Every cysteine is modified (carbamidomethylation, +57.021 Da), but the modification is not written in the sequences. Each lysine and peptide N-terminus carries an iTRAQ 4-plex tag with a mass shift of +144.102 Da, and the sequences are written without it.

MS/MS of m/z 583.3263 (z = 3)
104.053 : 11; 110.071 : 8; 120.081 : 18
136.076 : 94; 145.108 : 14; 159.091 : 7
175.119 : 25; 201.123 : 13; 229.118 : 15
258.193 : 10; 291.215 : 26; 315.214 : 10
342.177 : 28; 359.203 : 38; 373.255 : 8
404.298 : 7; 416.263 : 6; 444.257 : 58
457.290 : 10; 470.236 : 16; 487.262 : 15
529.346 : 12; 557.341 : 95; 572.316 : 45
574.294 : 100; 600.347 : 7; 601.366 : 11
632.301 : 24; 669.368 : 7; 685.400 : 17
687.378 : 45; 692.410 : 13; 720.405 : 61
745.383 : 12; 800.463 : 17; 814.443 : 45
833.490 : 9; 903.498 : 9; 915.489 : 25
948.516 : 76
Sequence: GLELYLDLLSQPSR (confident)
Mass error: -3.8 ppm | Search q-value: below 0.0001 | Protein: Glutathione S-transferase theta-2 (Gstt2, Q61133) | Organism: Mus musculus | Order not fixed by the main ion series: G1-L2, P12-S13
Matched peaks: 136.076 = immonium Y, 145.108 = cleaved tag, 175.119 = y1, 201.123 = internal LS, 229.118 = internal LD, 315.214 = b2, 342.177 = y3-NH3, 359.203 = y3, 416.263 = a3, 444.257 = b3, 470.236 = y4-NH3, 487.262 = y4, 529.346 = a4, 557.341 = b4, 574.294 = y5, 669.368 = y6-H2O, 687.378 = y6, 692.410 = a5, 720.405 = b5, 800.463 = y7, 833.490 = b6, 915.489 = y8, 948.516 = b7

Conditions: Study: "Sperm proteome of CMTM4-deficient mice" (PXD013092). Biological source: Mus musculus. Sample conditions: material: sperm; itraq mix: Cmtm4 knockout and wild type. The peptides result from digestion with trypsin. What were the spectra measured on? Q Exactive.